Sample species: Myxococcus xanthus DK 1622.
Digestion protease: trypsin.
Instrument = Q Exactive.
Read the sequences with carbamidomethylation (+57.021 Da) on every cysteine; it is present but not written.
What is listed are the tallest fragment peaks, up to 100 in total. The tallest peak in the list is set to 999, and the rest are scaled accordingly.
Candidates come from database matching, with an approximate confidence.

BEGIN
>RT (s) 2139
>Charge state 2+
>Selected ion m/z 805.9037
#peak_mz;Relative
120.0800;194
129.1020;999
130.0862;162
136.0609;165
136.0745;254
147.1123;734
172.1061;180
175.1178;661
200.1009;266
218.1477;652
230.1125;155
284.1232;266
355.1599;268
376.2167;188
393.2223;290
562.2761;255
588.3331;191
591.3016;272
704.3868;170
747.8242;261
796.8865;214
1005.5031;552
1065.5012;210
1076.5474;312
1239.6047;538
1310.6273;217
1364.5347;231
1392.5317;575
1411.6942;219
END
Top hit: QATAYADSVISQTQK (confidence 99%)
Error: -1.2 ppm
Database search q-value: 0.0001
Organism: Myxococcus xanthus
Precursor neutral mass: 1609.793 Da
Stretches of unproven order: Q1-A2, D7-V9, S11-Q12, T13-Q14
Interpreted peaks:
y1-18	129.1020
y1-17	130.0862
Imm-Y	136.0745
y1	147.1123
a2	172.1061
b2	200.1009
int(QT)	230.1125
b3-17	284.1232
b4-17	355.1599
y3	376.2167
y7-18(2+)	393.2223
y5	591.3016
y6	704.3868
parent-18(2+)	796.8865
y9	1005.5031
y10	1076.5474
y11	1239.6047
y12	1310.6273
y13	1411.6942